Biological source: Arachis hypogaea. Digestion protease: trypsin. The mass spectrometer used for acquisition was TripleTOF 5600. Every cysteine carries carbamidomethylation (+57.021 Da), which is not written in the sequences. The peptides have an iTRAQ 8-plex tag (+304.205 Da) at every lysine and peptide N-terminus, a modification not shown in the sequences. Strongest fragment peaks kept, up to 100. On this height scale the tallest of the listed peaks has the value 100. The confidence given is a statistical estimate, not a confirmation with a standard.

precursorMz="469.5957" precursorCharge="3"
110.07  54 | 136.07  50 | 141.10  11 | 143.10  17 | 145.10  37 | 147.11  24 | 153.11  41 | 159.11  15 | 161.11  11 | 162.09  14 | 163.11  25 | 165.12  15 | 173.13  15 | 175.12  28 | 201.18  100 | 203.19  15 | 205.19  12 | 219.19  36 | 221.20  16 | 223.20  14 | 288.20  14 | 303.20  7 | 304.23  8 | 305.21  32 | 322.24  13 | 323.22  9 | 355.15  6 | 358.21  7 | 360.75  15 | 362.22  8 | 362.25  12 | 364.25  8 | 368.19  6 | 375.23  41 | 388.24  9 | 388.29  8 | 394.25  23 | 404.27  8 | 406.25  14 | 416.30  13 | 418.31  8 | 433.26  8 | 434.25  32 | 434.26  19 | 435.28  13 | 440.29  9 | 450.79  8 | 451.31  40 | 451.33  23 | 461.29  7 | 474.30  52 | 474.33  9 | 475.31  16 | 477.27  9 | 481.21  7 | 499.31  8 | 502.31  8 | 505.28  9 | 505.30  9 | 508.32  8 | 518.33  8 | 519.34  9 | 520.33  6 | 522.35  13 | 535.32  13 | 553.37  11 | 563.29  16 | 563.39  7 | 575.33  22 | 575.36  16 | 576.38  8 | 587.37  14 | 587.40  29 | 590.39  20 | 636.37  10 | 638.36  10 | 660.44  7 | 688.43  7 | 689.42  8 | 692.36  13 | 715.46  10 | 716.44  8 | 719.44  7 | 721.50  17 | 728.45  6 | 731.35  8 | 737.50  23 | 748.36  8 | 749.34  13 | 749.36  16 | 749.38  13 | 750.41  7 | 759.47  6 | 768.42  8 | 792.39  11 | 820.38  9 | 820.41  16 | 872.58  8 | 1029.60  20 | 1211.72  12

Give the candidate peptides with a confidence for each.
{"EEEGAIVTVR": "99%"}

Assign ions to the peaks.
474.30: y(4)
375.23: y(3)
305.21: intact tag
587.40: y(5)
175.12: y(1)
434.26: b(1)
820.41: b(5)
749.36: b(4)
563.29: b(2)
406.25: a(1)
715.46: y(7)
731.35: b(4)-H2O
358.21: y(3)-NH3

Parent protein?
Arachin Ahy-4 (Q5I6T2), residues 293 to 302 (other genes whose proteins hold it: 3).

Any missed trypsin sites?
The peptide contains none.

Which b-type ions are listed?
b1, b2, b4 and b5.

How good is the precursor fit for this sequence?
Calculated m/z 469.5979 implies an error of -4.8 ppm.